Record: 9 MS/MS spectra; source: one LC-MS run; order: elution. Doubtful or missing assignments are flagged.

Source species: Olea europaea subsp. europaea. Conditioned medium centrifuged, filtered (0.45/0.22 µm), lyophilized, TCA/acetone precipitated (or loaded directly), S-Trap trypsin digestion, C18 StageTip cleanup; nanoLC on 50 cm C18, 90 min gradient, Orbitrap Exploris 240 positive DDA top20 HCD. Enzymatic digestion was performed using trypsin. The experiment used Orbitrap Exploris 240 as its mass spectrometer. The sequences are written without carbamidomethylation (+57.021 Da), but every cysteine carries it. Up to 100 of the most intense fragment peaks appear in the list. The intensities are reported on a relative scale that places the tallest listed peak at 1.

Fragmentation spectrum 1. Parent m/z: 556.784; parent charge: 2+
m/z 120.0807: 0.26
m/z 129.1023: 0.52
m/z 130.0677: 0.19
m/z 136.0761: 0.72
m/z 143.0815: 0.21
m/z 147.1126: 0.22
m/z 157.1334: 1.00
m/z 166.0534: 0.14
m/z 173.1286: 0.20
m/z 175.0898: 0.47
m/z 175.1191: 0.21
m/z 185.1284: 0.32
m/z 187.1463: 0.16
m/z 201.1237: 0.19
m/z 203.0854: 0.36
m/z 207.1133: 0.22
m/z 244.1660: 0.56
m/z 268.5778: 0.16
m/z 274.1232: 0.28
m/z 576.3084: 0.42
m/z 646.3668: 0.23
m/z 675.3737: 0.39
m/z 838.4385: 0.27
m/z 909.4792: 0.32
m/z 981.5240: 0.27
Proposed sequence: MAAYVSNLSR at M+1 (very high, 99%)
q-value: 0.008; Neutral mass: 1111.553 Da (M+1 peak); Order taken from the database: M1-A2, S6-S9
Assigned peaks: {"175.1191": "y1", "576.3084": "y5", "675.3737": "y6", "838.4385": "y7", "909.4792": "y8", "203.0854": "b2", "274.1232": "b3", "175.0898": "a2", "143.0815": "int AA", "173.1286": "int LS-CO", "201.1237": "int LS", "136.0761": "imm Y"}

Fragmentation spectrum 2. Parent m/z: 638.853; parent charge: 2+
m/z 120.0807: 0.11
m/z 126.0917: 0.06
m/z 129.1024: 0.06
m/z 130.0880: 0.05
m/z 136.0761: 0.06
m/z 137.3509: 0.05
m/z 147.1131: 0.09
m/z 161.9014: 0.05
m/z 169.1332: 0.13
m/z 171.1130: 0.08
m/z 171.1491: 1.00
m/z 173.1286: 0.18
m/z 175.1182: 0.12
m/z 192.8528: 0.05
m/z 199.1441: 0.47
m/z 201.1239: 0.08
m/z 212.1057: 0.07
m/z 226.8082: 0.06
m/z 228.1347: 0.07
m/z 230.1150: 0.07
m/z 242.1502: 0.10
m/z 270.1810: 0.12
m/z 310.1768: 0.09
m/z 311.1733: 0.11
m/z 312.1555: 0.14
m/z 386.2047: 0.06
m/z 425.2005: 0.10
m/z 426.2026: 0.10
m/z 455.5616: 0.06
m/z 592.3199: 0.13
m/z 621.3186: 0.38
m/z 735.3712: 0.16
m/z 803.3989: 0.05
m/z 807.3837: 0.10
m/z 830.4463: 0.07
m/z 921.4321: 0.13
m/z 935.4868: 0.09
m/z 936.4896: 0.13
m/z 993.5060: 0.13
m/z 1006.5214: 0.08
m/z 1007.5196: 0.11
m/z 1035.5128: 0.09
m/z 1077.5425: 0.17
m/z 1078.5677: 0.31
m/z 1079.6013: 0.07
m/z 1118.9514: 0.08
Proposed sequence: VVAASINPVDYK at M+1 (very high, 99%)
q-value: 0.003; From protein: 2-methylene-furan-3-one reductase-like (OLEA9_A107876, A0A8S0TTW4); Neutral mass: 1275.691 Da (M+1 peak); Order taken from the database: S5-I6, P8-V9
Assigned peaks: {"147.1131": "y1", "310.1768": "y2", "425.2005": "y3", "621.3186": "y5", "735.3712": "y6", "935.4868": "y8", "1006.5214": "y9", "1077.5425": "y10", "199.1441": "b2", "270.1810": "b3", "129.1024": "y1-H2O", "130.0880": "y1-NH3", "830.4463": "y7-H2O", "171.1491": "a2", "171.1130": "int VA", "173.1286": "int SI-CO", "201.1239": "int SI", "228.1347": "int IN", "230.1150": "int AAS", "242.1502": "int VAA", "311.1733": "int NPV", "312.1555": "int PVD", "386.2047": "int ASIN", "136.0761": "imm Y", "936.4896": "y8+i", "1007.5196": "y9+i"}

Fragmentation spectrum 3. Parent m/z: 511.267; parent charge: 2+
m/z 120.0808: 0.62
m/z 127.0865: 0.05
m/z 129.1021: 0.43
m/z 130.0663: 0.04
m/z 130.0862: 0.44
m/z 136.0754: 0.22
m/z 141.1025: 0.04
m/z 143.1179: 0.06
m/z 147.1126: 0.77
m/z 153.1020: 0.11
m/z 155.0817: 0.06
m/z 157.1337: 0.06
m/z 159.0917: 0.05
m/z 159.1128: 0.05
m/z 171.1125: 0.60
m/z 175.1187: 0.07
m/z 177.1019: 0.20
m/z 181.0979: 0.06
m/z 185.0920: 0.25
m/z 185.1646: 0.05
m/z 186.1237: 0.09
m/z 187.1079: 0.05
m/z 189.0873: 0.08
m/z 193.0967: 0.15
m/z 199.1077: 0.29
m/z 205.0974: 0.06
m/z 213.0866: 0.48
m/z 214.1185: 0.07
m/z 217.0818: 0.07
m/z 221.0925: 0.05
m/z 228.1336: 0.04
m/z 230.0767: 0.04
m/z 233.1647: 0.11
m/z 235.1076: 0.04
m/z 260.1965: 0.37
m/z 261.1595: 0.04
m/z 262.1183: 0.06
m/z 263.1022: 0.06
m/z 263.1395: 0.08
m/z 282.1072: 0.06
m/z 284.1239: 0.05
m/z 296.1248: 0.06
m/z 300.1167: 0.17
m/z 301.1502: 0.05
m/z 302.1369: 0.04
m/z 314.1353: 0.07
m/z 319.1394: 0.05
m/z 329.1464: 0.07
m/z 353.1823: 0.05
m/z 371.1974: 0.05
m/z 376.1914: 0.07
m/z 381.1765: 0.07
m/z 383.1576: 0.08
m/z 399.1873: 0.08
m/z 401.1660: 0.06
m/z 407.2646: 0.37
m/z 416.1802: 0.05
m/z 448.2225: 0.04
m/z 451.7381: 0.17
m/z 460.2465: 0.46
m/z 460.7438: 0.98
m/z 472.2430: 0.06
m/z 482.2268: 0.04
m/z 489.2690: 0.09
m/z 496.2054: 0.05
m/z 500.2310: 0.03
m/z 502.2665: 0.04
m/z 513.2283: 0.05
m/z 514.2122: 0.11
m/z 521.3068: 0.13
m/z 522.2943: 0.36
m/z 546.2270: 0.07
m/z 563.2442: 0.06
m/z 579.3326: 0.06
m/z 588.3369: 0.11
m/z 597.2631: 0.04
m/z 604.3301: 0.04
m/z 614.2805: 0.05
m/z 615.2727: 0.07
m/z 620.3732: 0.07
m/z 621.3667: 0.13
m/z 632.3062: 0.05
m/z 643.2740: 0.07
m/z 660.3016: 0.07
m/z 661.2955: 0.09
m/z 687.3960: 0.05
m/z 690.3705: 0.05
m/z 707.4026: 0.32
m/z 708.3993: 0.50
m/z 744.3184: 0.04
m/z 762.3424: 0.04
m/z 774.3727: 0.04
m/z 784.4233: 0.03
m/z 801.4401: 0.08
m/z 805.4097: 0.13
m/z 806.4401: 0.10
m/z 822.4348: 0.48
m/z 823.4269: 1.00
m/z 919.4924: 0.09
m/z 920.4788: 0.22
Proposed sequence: TPDSVN[+0.9840]FLK (very high, 99%)
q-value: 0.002; From protein: Berberine bridge enzyme-like 21 (OLEA9_A087760, A0A8S0TPM4); Neutral mass: 1020.519 Da; Order taken from the database: none
Assigned peaks: {"147.1126": "y1", "260.1965": "y2", "407.2646": "y3", "522.2943": "y4", "621.3667": "y5", "708.3993": "y6", "823.4269": "y7", "920.4788": "y8", "460.7438": "y8^2", "199.1077": "b2", "314.1353": "b3", "401.1660": "b4", "500.2310": "b5", "615.2727": "b6", "762.3424": "b7", "129.1021": "y1-H2O", "130.0862": "y1-NH3", "604.3301": "y5-NH3", "690.3705": "y6-H2O", "805.4097": "y7-H2O", "451.7381": "y8-H2O^2", "181.0979": "b2-H2O", "296.1248": "b3-H2O", "383.1576": "b4-H2O", "482.2268": "b5-H2O", "597.2631": "b6-H2O", "744.3184": "b7-H2O", "171.1125": "a2", "472.2430": "a5", "502.2665": "precursor-H2O^2", "159.1128": "int SV-CO", "185.0920": "int PD-CO", "187.1079": "int SV", "213.0866": "int PD", "233.1647": "int FL-CO", "235.1076": "int N[+0.9840]F-CO", "261.1595": "int FL", "263.1022": "int N[+0.9840]F", "284.1239": "int DSV-H2O", "302.1369": "int DSV", "376.1914": "int N[+0.9840]FL", "399.1873": "int PDSV", "120.0808": "imm F"}

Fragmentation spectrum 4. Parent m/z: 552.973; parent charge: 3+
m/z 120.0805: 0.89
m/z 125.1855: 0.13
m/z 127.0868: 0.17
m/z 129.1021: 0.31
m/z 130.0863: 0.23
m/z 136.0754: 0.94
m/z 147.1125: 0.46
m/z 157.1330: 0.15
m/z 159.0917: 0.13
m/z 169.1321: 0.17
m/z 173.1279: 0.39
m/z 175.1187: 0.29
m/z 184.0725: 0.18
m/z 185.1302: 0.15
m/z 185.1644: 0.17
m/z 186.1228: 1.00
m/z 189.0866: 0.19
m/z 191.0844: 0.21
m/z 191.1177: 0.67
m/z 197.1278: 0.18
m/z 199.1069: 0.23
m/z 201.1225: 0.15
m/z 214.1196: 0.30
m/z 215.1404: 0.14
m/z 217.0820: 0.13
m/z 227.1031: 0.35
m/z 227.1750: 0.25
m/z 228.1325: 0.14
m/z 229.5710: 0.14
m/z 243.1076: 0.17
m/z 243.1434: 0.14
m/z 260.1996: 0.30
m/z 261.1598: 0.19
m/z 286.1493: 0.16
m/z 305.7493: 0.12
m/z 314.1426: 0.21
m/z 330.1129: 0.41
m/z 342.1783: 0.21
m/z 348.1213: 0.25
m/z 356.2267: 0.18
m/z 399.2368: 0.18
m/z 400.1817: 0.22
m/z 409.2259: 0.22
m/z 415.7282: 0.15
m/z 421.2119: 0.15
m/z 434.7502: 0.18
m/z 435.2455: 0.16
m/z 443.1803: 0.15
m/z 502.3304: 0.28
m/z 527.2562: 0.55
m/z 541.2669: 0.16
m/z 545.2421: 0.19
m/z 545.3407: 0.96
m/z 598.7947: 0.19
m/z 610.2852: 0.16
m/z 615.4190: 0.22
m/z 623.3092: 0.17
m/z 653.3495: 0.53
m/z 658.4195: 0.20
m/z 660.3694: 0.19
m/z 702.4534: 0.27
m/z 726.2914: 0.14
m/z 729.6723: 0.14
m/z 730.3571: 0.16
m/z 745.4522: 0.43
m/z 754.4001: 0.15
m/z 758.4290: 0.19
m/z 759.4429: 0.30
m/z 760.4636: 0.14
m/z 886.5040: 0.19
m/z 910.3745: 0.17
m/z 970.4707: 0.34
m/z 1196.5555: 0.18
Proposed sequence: NVQNALNSASLGGK[+43.0058]IK (high, 90%)
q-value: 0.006; From protein: glucan endo-1,3-beta-D-glucosidase (OLEA9_A035282, A0A8S0Q9V1); Neutral mass: 1655.897 Da; Order taken from the database: N1-V2, N4-A5, L6-A9, G12-K14
Assigned peaks: {"147.1125": "y1", "260.1996": "y2", "545.3407": "y5", "658.4195": "y6", "745.4522": "y7", "214.1196": "b2", "342.1783": "b3", "527.2562": "b5", "129.1021": "y1-H2O", "130.0863": "y1-NH3", "886.5040": "y9-NH3", "623.3092": "b6-NH3", "186.1228": "a2", "228.1325": "int LGG", "286.1493": "int GGK[+43.0058]", "399.2368": "int LGGK[+43.0058]"}

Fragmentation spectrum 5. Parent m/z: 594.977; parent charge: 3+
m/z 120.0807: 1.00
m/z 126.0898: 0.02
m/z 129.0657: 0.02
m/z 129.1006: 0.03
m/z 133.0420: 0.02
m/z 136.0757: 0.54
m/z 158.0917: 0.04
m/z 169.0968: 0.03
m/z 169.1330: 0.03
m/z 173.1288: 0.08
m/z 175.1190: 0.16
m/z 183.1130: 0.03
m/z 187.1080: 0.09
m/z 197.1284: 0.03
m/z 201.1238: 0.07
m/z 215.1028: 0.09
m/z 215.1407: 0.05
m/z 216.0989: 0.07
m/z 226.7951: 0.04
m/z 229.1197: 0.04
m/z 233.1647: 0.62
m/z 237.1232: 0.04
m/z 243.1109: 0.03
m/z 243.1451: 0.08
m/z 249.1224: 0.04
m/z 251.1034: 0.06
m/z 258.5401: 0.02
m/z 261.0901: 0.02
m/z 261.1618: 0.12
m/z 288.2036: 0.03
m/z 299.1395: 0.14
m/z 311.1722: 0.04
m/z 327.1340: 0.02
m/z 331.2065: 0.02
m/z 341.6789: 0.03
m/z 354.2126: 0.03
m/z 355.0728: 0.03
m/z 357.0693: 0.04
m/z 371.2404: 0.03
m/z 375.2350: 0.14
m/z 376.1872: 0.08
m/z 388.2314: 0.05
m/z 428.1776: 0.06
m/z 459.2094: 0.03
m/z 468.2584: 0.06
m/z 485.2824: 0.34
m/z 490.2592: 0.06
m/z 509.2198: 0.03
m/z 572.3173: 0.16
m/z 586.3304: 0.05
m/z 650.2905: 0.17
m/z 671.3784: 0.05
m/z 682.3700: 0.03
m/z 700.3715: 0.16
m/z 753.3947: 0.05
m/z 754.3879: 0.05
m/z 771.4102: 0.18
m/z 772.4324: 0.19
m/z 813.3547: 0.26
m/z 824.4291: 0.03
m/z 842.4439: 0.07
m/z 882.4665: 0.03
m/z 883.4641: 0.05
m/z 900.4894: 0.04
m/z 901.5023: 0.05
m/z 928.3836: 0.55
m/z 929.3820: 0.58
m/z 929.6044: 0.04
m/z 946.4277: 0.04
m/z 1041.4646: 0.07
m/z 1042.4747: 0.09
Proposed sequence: YYTVQNLQTVSNPVR at M+1 (moderate, 70%) / YYTVQN[+0.9840]LQTVSNPVR (very low, 20%) / YYTVQ[+0.9840]NLQTVSNPVR (very low, 5%)
The 1 Da shift has two readings: isotope or deamidation.
Neutral mass: 1781.909 Da (M+1 peak)
Assigned peaks for the first candidate: {"175.1190": "y1", "371.2404": "y3", "485.2824": "y4", "243.1451": "y4^2", "572.3173": "y5", "671.3784": "y6", "772.4324": "y7", "900.4894": "y8", "327.1340": "b2", "428.1776": "b3", "158.0917": "y1-NH3", "354.2126": "y3-NH3", "468.2584": "y4-NH3", "883.4641": "y8-NH3", "299.1395": "a2", "311.1722": "int NPV", "136.0757": "imm Y"}

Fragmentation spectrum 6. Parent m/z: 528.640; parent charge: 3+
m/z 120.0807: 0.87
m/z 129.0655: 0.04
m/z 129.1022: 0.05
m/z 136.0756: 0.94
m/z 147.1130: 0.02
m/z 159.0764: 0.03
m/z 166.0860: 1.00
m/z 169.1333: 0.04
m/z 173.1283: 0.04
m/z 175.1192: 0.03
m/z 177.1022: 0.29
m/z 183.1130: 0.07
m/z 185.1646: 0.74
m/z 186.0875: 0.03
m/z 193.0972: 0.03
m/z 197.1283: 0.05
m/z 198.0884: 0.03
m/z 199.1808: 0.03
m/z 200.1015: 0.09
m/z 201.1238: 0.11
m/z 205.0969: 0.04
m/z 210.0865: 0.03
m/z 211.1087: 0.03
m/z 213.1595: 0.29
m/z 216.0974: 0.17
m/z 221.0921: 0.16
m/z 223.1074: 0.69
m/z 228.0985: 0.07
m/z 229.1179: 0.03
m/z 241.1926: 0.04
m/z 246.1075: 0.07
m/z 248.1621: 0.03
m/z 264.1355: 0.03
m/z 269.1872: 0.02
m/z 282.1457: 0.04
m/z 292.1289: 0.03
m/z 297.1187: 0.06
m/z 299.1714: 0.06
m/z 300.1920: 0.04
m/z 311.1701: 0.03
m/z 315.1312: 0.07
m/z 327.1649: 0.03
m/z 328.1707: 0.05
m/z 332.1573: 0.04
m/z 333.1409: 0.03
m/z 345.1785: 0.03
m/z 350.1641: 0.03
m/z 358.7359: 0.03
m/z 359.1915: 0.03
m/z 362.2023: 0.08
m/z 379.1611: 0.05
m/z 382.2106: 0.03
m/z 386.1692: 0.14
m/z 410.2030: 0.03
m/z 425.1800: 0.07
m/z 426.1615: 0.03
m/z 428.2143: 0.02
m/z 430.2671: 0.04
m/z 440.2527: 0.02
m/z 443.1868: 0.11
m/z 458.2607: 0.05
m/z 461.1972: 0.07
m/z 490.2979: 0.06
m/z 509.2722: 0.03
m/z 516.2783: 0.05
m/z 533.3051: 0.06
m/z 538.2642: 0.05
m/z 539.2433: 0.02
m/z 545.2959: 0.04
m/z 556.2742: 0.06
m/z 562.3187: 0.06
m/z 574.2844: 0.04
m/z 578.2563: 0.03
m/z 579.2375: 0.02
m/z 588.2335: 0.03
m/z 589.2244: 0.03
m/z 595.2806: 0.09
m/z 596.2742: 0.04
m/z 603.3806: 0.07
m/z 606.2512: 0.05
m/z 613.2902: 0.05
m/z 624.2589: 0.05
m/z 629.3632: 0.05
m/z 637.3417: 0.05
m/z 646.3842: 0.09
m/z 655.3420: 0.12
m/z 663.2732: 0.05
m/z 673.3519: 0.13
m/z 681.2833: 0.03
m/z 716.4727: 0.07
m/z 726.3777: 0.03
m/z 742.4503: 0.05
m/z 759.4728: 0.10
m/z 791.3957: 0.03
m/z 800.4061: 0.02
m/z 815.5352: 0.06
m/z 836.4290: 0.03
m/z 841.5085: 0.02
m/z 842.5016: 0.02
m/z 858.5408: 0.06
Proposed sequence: EVAQQGIVLLK[+43.0058]NTK (low, 40%) / none of these (low, 60%)
Neutral mass: 1582.898 Da
Assigned peaks: {"147.1130": "y1", "248.1621": "y2", "362.2023": "y3", "533.3051": "y4", "646.3842": "y5", "759.4728": "y6", "858.5408": "y7", "229.1179": "b2", "428.2143": "b4", "556.2742": "b5", "613.2902": "b6", "726.3777": "b7", "129.1022": "y1-H2O", "345.1785": "y3-NH3", "516.2783": "y4-NH3", "629.3632": "y5-NH3", "742.4503": "y6-NH3", "841.5085": "y7-NH3", "211.1087": "b2-H2O", "282.1457": "b3-H2O", "410.2030": "b4-H2O", "538.2642": "b5-H2O", "539.2433": "b5-NH3", "595.2806": "b6-H2O", "596.2742": "b6-NH3", "201.1238": "a2"}

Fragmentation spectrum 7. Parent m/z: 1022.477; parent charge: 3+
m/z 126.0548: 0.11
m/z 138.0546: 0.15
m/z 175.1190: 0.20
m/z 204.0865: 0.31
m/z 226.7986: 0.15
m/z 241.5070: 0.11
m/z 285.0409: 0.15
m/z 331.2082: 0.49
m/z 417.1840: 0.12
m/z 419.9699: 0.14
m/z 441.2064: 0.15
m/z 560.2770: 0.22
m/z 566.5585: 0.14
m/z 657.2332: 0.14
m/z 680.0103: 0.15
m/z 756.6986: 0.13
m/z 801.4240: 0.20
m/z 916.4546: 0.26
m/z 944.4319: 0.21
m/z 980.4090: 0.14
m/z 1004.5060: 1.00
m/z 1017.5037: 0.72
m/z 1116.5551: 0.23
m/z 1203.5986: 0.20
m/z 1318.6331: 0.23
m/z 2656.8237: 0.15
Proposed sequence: TASMSGTGSTLLAPTNQEDSVTDQLNN[+0.9840]GVR (high, 85%) / none of these (very low, 15%)
Neutral mass: 3064.409 Da; Order taken from the database: T1-A13, P14-E18, Q24-L25, N26-N27, G28-V29
Assigned peaks: {"175.1190": "y1", "331.2082": "y3", "560.2770": "y5", "801.4240": "y7", "916.4546": "y8", "1017.5037": "y9", "1116.5551": "y10", "1203.5986": "y11", "1318.6331": "y12", "944.4319": "y17^2", "441.2064": "int PTNQ"}

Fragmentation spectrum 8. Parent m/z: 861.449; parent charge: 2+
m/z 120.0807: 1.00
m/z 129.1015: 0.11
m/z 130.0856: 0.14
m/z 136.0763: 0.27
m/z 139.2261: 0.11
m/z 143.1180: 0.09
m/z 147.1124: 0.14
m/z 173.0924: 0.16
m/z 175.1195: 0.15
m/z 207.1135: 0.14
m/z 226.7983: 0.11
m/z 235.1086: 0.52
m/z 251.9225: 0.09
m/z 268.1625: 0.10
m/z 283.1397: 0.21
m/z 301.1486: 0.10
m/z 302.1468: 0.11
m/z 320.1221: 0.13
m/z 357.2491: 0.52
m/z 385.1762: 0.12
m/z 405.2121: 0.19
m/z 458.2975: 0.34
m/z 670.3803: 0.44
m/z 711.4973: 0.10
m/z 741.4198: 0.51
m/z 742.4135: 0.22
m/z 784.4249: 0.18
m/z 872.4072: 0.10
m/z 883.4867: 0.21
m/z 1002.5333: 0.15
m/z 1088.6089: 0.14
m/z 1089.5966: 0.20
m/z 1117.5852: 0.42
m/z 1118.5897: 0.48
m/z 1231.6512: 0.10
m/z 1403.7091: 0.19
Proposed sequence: ATFNGISFVNPDTPIK at M+1 (moderate, 75%) / ATFN[+0.9840]GISFVNPDTPIK (very low, 25%)
The 1 Da shift has two readings: isotope or deamidation.
Neutral mass: 1720.883 Da (M+1 peak)
Assigned peaks for the first candidate: {"147.1124": "y1", "357.2491": "y3", "458.2975": "y4", "670.3803": "y6", "784.4249": "y7", "883.4867": "y8", "1117.5852": "y10", "173.0924": "b2", "129.1015": "y1-H2O", "130.0856": "y1-NH3", "302.1468": "b3-H2O", "207.1135": "int SF-CO", "235.1086": "int SF", "405.2121": "int GISF", "120.0807": "imm F", "1118.5897": "y10+i"}

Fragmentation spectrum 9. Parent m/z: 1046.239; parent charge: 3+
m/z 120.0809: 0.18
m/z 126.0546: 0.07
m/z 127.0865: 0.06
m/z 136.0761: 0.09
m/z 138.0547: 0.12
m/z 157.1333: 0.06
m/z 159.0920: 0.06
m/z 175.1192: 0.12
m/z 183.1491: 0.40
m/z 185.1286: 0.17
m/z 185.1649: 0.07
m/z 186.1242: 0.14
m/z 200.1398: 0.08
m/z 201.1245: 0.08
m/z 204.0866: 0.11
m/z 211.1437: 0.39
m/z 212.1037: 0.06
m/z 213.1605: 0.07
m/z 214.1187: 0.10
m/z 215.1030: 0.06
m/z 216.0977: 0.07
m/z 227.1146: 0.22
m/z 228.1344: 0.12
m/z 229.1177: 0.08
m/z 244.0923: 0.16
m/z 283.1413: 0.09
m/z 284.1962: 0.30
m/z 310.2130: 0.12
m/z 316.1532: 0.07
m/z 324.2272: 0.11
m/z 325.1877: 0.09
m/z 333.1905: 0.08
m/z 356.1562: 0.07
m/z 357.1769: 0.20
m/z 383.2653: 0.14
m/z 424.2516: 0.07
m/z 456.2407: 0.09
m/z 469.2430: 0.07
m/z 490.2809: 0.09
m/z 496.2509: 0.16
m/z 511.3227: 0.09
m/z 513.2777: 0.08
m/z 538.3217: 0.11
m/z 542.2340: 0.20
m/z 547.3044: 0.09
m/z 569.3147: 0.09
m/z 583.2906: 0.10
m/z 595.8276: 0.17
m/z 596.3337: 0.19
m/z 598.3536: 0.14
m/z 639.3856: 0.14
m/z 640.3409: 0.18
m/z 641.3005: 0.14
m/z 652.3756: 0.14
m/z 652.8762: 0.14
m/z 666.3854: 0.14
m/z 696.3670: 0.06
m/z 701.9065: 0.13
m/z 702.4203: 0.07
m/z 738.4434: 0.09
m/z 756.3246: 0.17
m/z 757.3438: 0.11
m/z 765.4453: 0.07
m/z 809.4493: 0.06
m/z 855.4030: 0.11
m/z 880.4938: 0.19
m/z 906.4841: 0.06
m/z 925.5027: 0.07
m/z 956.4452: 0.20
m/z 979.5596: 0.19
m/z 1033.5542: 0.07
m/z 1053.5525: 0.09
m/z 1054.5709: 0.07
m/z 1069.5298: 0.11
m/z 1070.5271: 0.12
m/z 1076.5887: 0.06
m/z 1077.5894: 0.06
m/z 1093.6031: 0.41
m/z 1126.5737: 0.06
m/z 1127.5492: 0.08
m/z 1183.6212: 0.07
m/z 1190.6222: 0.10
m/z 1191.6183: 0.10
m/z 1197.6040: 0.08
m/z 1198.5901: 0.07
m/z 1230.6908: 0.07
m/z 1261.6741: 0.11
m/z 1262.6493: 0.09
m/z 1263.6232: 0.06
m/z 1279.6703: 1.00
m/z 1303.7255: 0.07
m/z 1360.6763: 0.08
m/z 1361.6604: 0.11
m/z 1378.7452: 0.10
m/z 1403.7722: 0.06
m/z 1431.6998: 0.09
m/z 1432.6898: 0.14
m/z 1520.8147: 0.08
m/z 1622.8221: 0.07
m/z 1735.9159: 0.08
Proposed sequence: LAVVQSPNAVNPLVLDQVPLLTVDVWEHA (very high, 99%)
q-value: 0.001; From protein: Superoxide dismutase (OLEA9_A108938, A0A8S0QZH7); Neutral mass: 3135.695 Da; Order taken from the database: L1-A2, P7-N8, P12-L13, V14-Q17, P19-L20, H28-A29
Assigned peaks: {"227.1146": "y2", "356.1562": "y3", "542.2340": "y4", "641.3005": "y5", "756.3246": "y6", "855.4030": "y7", "956.4452": "y8", "1069.5298": "y9", "1279.6703": "y11", "640.3409": "y11^2", "1378.7452": "y12", "185.1286": "b2", "284.1962": "b3", "383.2653": "b4", "511.3227": "b5", "598.3536": "b6", "809.4493": "b8", "880.4938": "b9", "979.5596": "b10", "1093.6031": "b11", "1303.7255": "b13", "1261.6741": "y11-H2O", "1076.5887": "b11-NH3", "157.1333": "a2", "283.1413": "int PNA", "310.2130": "int PLV", "324.2272": "int PLL", "325.1877": "int NPL", "357.1769": "int LDQ", "424.2516": "int VNPL", "496.2509": "int PNAVN", "538.3217": "int PLVLD", "666.3854": "int PLVLDQ", "159.0920": "imm W", "1070.5271": "y9+i", "1077.5894": "b11-NH3+i"}